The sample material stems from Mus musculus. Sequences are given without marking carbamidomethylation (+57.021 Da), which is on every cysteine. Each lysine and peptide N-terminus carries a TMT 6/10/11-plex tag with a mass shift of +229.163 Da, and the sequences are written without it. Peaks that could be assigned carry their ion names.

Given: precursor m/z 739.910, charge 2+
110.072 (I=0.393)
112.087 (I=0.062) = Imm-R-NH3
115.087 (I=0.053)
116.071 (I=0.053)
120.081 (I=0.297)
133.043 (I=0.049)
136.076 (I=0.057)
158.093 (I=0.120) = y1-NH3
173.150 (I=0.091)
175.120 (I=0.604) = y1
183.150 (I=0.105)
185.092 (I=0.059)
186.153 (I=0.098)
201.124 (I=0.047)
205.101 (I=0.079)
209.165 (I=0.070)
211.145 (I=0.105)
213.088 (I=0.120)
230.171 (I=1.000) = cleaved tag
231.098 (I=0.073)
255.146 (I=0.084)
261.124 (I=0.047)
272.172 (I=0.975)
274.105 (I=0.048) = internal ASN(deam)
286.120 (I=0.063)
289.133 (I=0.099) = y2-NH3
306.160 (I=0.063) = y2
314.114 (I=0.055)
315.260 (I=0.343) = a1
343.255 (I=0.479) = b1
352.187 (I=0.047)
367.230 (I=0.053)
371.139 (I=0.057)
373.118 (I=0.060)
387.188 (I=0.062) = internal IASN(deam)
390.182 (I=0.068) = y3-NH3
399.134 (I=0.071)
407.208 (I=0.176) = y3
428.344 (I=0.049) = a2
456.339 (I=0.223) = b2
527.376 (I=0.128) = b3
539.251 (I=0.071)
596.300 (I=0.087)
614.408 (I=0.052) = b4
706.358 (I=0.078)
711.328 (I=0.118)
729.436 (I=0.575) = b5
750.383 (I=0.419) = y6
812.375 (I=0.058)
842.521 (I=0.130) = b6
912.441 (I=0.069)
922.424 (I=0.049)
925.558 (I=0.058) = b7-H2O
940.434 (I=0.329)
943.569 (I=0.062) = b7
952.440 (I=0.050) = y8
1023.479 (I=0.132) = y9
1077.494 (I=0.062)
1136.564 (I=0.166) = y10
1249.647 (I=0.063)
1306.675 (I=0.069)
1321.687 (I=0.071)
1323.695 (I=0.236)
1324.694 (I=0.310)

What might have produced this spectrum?
LIASN(deam)ITETMR
Estimated confidence: secure, 99%

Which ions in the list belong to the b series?
b1, b2, b3, b4, b5, b6 and b7.

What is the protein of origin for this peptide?
NPC intracellular cholesterol transporter 1 (Npc1, O35604), residues 1059 to 1069.